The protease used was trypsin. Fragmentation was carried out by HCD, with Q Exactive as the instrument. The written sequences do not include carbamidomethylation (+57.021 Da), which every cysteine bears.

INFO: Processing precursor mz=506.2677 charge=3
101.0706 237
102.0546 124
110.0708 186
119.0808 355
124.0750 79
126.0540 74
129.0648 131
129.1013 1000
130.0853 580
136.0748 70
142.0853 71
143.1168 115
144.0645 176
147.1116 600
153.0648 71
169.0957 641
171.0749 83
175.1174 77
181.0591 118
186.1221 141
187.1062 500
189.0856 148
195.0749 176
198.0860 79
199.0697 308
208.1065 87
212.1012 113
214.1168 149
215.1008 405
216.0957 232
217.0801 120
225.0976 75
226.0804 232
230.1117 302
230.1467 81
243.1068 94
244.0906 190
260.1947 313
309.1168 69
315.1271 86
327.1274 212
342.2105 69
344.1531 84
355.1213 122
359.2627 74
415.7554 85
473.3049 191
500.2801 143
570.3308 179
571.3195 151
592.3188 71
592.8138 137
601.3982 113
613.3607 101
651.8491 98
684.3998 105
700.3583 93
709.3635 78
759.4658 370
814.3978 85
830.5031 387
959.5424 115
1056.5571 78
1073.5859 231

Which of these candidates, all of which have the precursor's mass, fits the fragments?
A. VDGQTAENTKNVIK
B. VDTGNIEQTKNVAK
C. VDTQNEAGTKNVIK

Answer: C
Count the b and y ions that match: 8 for A, 4 for B and 13 for C.

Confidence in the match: 99%
Peak annotations: 129.1013: y1-18; 147.1116: y1; 130.0853: y1-17; 187.1062: a2; 215.1008: b2; 830.5031: y8; 759.4658: y7; 260.1947: y2; 230.1117: AGT internal; 101.0706: imm Q; 1073.5859: y10; 473.3049: y4; 592.8138: y11-17(2+); 102.0546: imm E; 959.5424: y9; 212.1012: AGT-18 internal; 601.3982: y5; 651.8491: y12(2+); 700.3583: y13-18(2+); 315.1271: NEA internal; 415.7554: y8(2+); 344.1531: TQN internal; 1056.5571: y10-17; 709.3635: y13(2+); 359.2627: y3; 592.3188: y11-18(2+); 342.2105: KNV internal